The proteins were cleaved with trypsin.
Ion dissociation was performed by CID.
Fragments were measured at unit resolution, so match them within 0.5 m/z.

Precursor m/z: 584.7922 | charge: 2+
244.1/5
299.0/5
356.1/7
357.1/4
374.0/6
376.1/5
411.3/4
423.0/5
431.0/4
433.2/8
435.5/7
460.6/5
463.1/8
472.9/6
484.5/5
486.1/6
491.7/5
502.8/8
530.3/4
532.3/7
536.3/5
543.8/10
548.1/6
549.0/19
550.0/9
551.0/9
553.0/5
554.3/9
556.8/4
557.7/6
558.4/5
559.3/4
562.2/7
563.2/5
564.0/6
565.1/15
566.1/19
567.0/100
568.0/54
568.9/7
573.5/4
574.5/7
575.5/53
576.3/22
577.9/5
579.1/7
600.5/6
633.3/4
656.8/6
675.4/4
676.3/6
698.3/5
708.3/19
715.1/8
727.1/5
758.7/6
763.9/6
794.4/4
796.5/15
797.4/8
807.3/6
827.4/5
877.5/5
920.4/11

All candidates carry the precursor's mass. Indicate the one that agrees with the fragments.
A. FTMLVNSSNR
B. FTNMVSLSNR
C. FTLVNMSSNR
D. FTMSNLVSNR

Candidate C: FTLVNMSSNR. b and y ions matched in the spectrum: 5 for A, 5 for B, 7 for C and 3 for D.

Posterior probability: 0.98
Explained peaks: 376.1 [y3], 433.2 [a4], 463.1 [y4], 708.3 [y6], 807.3 [y7], 920.4 [y8]